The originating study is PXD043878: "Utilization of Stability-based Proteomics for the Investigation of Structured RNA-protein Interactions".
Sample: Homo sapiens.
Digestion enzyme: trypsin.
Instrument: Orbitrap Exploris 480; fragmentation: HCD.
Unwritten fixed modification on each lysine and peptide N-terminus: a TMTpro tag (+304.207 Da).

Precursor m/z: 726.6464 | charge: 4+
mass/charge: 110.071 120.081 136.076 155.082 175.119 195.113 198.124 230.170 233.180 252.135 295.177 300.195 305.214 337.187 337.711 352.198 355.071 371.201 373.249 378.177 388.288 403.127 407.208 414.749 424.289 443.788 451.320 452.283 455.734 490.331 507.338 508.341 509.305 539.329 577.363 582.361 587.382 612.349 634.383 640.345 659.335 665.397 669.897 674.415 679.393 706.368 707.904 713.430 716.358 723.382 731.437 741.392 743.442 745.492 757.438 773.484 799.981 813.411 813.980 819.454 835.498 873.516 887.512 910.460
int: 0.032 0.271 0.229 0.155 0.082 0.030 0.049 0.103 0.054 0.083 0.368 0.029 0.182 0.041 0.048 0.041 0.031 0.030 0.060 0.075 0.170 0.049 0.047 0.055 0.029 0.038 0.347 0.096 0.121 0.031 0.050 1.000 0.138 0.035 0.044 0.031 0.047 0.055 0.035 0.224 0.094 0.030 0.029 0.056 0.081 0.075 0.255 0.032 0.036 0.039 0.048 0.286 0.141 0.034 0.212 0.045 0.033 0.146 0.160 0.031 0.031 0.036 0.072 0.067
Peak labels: 451.320 is y1 +K, 508.341 is y2 +G, 659.335 is y3 +C(+47.98), 716.358 is y4 +G, 813.411 is y5 +P, 407.208 is y5(2+), 910.460 is y6 +P, 455.734 is y6(2+), 452.283 is b1 +F, 509.305 is b2 +G, 640.345 is b3 +M, 741.392 is b4 +T, 679.393 is b7(2+) +PSK, 707.904 is b8(2+) +G, 757.438 is b9(2+) +V, 813.980 is b10(2+) +L, 887.512 is b11(2+) +F, 490.331 is y2-H2O, 723.382 is b4-H2O, 424.289 is a1, 612.349 is a3, 155.082 is int GP, 195.113 is int PP, 252.135 is int GPP, 403.127 is int PPGC(+47.98), 577.363 is int SKG, 674.415 is int PSKG, 773.484 is int PSKGV, 120.081 is immonium F, 136.076 is immonium Y, 305.214 is intact tag
Peptide: FGMTPSKGVLFYGPPGC(+47.98)GK
Reliability: very likely, 90%
PTMs: trioxidation on C17; Elemental formula: C114[13C]21H210N24[15N]6O35S2; Monoisotopic mass: 2902.5543 Da; Mass error: +0.8 ppm; Matched intensity: 70%; Protein match: Transitional endoplasmic reticulum ATPase (VCP, P55072); Position in protein: 506-524; Order not fixed by the main ion series: P5-K7, Y12-G13